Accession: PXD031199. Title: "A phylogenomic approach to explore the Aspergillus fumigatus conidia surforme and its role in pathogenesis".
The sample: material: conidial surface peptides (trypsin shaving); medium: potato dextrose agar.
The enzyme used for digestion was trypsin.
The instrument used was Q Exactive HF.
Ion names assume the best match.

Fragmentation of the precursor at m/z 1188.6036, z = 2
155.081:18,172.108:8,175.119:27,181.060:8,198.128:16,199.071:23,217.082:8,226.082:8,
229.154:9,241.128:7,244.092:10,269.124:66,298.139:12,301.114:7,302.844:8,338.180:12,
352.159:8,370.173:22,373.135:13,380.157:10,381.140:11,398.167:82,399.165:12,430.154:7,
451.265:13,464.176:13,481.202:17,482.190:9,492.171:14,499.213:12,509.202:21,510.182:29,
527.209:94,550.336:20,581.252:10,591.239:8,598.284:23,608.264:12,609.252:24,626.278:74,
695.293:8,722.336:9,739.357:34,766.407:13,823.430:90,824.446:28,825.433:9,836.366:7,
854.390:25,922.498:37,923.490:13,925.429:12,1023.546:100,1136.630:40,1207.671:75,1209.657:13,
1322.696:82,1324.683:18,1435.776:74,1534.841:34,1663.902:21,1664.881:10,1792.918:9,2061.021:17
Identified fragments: 175.119 (y(1)), 338.180 (y(2)), 451.265 (y(3)), 550.336 (y(4)), 766.407 (y(6)), 823.430 (y(7)), 922.498 (y(8)), 1023.546 (y(9)), 1136.630 (y(10)), 1207.671 (y(11)), 1322.696 (y(12)), 1435.776 (y(13)), 1534.841 (y(14)), 1663.902 (y(15)), 1792.918 (y(16)), 2061.021 (y(19)), 217.082 (b(2)), 199.071 (b(2)-H2O), 298.139 (b(3)-H2O), 695.293 (b(7)-H2O), 155.081 (internal PG), 226.082 (internal NE-H2O), 244.092 (internal NE), 269.124 (internal PGN), 301.114 (internal GNE), 373.135 (internal NEE), 398.167 (internal PGNE), 430.154 (internal GNEE), 527.209 (internal PGNEE), 626.278 (internal PGNEEV)
Candidates, best first: {"ESVPGNEEVIDAITVGSEVLYR": "very high"}
Modified residues: none
Formula: C103H166N26O38
Precursor mass error: +2.9 ppm
Bond coverage: 17 of 21
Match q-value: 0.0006